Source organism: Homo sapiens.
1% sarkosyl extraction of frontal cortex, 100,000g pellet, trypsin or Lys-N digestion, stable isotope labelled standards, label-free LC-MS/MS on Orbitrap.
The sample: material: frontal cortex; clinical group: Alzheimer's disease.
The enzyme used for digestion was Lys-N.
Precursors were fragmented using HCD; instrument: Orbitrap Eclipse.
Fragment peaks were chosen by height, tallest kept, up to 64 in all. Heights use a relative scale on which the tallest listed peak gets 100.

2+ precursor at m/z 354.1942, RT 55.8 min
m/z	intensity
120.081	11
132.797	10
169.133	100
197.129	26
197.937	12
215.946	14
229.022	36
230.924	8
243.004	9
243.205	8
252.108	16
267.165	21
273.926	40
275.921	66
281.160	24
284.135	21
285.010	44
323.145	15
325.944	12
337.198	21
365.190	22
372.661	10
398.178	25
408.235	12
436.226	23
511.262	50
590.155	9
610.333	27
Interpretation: PVIGGHAG - very high, 98%
Mods: none
Chemical formula: C31H50N10O9
Calculated monoisotopic mass: 706.3762 Da
Mass error: -3.4 ppm
Bonds covered: 5 of 7
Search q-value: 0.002
Protein match: Malate dehydrogenase, mitochondrial (MDH2, P40926)
Neutral mass: 706.374 Da
Residues the ladder does not order: A7-G8
Annotation: y3 at 284.135, y5 at 398.178, y6 at 511.262, y7 at 610.333, b2 at 197.129, b6 2+ at 281.160, y4-H2O at 323.145, a2 at 169.133, internal GGH at 252.108, internal IGGH at 365.190